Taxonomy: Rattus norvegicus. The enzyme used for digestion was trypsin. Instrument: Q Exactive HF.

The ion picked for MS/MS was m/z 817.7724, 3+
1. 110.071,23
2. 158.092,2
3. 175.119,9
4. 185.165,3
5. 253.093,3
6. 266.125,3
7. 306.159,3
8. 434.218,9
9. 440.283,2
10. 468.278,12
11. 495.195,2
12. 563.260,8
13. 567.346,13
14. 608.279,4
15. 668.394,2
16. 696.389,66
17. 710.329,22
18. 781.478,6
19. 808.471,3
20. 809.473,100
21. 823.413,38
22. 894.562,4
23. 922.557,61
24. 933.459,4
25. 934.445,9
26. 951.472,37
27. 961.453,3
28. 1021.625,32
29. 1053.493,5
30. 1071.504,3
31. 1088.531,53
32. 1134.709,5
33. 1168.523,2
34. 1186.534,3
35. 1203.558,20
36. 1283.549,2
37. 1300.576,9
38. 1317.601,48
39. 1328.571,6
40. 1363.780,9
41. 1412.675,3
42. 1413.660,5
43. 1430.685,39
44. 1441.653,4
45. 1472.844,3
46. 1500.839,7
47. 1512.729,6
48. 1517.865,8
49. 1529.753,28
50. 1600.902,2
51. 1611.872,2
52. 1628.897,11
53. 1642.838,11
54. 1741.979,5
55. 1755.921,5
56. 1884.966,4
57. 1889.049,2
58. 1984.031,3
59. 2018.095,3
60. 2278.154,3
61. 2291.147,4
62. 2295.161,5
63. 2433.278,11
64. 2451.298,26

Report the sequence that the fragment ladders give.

The precursor at m/z 817.7724 with charge 3+ has a neutral mass of 2450.295 Da.

y ions read from the C-terminal end; the starting point is water plus a proton (19.018):
y1 175.119: +156.101 = R
y2 306.159: +131.040 = M
y3 434.218: +128.059 = Q
y4 563.260: +129.042 = E
y5 710.329: +147.069 = F
y6 823.413: +113.084 = L/I
y7 951.472: +128.059 = Q
y8 1088.531: +137.059 = H
y9 1203.558: +115.027 = D
y10 1317.601: +114.043 = N
y11 1430.685: +113.084 = L/I
y12 1529.753: +99.068 = V
y13 1642.838: +113.085 = L/I
y14 1755.921: +113.083 = L/I
y15 1884.966: +129.045 = E
y16 1984.031: +99.065 = V
MH+ - last y ion: 467.27 = Y with the terminal +304.21

The b series is read from the N-terminus and starts from a proton (1.007):
b1 468.278: +467.271 = Y with the terminal +304.21
b2 567.346: +99.068 = V
b3 696.389: +129.043 = E
b4 809.473: +113.084 = L/I
b5 922.557: +113.084 = L/I
b6 1021.625: +99.068 = V
b7 1134.709: +113.084 = L/I
b9 1363.780: +229.071 = perhaps D + N (order unknown)
b10 1500.839: +137.059 = H
b11 1628.897: +128.058 = Q
b12 1741.979: +113.082 = L/I
b13 1889.049: +147.070 = F
b14 2018.095: +129.046 = E
From the last b ion to the whole peptide (MH+ - H2O): 415.20 = a stretch that the mass alone does not identify

The match is [+304.2071]-YVELIVINDHQLFEQMR (calculated mass 2450.295 Da). Caveat: nothing in these steps tells L from I.

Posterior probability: 99%
Interpreted peaks: 175.119 (y1), 306.159 (y2), 434.218 (y3), 563.260 (y4), 710.329 (y5), 823.413 (y6), 951.472 (y7), 1088.531 (y8), 1203.558 (y9), 1317.601 (y10), 1430.685 (y11), 1529.753 (y12), 1642.838 (y13), 1755.921 (y14), 1884.966 (y15), 1984.031 (y16), 468.278 (b1), 567.346 (b2), 696.389 (b3), 809.473 (b4), 922.557 (b5), 1021.625 (b6), 1134.709 (b7), 1363.780 (b9), 1500.839 (b10), 1628.897 (b11), 1741.979 (b12), 1889.049 (b13), 2018.095 (b14), 158.092 (y1-NH3), 933.459 (y7-H2O), 934.445 (y7-NH3), 1071.504 (y8-NH3), 1186.534 (y9-NH3), 1300.576 (y10-NH3), 1412.675 (y11-H2O), 1413.660 (y11-NH3), 1512.729 (y12-NH3), 1611.872 (b11-NH3), 440.283 (a1), 668.394 (a3), 781.478 (a4), 894.562 (a5), 1472.844 (a10), 1600.902 (a11), 2451.298 (precursor), 253.093 (int(DH)), 266.125 (int(HQ)), 495.195 (int(NDHQ)), 110.071 (immonium H)